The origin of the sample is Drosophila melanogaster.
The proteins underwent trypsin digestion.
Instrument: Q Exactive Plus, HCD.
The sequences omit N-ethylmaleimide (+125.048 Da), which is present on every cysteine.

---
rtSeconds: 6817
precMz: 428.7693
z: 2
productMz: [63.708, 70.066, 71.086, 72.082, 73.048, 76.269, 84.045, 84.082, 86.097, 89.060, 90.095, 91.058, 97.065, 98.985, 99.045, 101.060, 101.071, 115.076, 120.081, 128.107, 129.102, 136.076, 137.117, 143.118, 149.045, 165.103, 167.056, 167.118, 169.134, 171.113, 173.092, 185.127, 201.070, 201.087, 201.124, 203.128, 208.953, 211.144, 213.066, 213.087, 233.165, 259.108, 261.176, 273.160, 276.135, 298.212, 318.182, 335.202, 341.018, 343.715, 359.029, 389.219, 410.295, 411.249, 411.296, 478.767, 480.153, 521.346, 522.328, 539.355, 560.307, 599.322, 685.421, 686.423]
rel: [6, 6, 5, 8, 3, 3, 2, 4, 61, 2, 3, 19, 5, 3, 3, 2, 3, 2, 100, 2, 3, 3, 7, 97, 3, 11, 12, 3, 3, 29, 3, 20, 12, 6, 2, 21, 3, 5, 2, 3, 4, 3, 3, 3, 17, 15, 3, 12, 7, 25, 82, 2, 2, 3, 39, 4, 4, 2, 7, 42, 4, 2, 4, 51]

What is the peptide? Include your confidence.
- GLFQLLR[Label:13C(6)15N(4)]	confident

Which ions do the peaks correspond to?
y1 at 185.127, y2 at 298.212, y3 at 411.296, y4 at 539.355, y5 at 686.423, y5 2+ at 343.715, b2 at 171.113, b3 at 318.182, y1-H2O at 167.118, y4-H2O at 521.346, y4-NH3 at 522.328, y5-NH3 2+ at 335.202, a2 at 143.118, FQ internal at 276.135, LFQ internal at 389.219, imm(Q-NH3) at 84.045, imm(L/I) at 86.097, imm(Q) at 101.071, imm(F) at 120.081

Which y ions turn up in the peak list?
y1, y2, y3, y4 and y5.

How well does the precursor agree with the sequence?
+4.0 ppm, based on a calculated m/z of 428.7676.

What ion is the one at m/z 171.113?
m/z 171.113 is labelled b2, which refers to the first 2 residues (GL), charge 1+.

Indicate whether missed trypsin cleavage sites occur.
None present.